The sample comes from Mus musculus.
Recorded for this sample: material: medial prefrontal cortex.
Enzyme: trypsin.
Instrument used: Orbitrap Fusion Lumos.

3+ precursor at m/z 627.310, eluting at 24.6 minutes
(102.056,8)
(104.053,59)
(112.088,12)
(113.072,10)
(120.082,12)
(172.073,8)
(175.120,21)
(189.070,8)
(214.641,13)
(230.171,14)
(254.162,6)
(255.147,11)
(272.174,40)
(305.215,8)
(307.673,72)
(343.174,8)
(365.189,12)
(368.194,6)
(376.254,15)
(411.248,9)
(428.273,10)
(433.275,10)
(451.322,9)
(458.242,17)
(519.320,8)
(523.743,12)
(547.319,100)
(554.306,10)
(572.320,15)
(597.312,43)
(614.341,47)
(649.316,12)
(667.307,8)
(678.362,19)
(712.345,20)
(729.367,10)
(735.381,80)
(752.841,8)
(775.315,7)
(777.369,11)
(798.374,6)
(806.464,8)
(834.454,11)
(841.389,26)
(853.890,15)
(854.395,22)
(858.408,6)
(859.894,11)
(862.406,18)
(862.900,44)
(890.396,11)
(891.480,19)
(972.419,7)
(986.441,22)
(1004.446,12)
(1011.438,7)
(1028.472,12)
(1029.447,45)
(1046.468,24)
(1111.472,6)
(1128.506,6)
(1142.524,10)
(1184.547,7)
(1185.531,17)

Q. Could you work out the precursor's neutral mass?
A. Mass (neutral) 1878.908 Da, computed as (m/z − 1.00728) × 3.

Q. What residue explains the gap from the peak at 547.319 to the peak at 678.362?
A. Delta = 131.043; match: methionine (M) (residue mass 131.040).

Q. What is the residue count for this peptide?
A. Peptide length = 15 residues.

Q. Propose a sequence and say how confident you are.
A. (tmtpro)-AGNMGVGMEDGERPR (confidence 99%)

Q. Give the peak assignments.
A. 102.056 imm(E) | 104.053 imm(M) | 112.088 imm(R-NH3) | 172.073 internal GN | 175.120 y1 | 189.070 internal MG | 214.641 y3 2+ | 254.162 y2-H2O | 255.147 y2-NH3 | 272.174 y2 | 305.215 intact tag | 307.673 y5 2+ | 343.174 internal GER | 365.189 y6 2+ | 376.254 b1 | 411.248 y3-NH3 | 428.273 y3 | 433.275 b2 | 519.320 a3 | 523.743 y9 2+ | 547.319 b3 | 597.312 y5-NH3 | 614.341 y5 | 667.307 y12 2+ | 678.362 b4 | 712.345 y6-NH3 | 729.367 y6 | 735.381 b5 | 752.841 y14 2+ | 834.454 b6 | 841.389 y7-NH3 | 858.408 y7 | 891.480 b7 | 972.419 y8-NH3 | 1028.472 y9-H2O | 1029.447 y9-NH3 | 1046.468 y9 | 1128.506 y10-NH3 | 1184.547 y11-H2O | 1185.531 y11-NH3

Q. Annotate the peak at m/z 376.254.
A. The peak at m/z 376.254 is assigned to b1, which represents the first residue (A), charge 1+.

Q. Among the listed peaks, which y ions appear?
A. y1, y2, y3, y5, y6, y7, y9, y12 and y14.

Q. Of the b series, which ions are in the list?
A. b1, b2, b3, b4, b5, b6 and b7.